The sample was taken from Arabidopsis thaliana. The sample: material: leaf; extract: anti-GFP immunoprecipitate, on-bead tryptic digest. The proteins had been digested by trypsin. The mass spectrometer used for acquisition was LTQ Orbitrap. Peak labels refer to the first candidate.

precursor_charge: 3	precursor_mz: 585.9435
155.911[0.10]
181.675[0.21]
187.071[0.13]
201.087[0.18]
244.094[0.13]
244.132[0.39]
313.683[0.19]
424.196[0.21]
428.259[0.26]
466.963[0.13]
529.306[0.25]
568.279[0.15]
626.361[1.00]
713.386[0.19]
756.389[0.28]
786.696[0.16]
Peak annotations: 626.361: y_6, 428.259: y_4, 529.306: y_5, 313.683: y_6++, 713.386: y_7, 187.071: internal GE
Likeliest peptide: [Gln->pyro-Glu]-QTGEGTDKNESPTVGPR, probability 0.90
Modifications: cyclisation to pyroglutamate on the N-terminus; Formula: C71H114N22O30; Calculated monoisotopic mass: 1754.8071 Da; Error: +0.9 ppm; Explained intensity: 51%; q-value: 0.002; Protein's organism: Arabidopsis thaliana; Precursor neutral mass: 1754.809 Da; Order not fixed by the main ion series: Q1-E10, V14-R17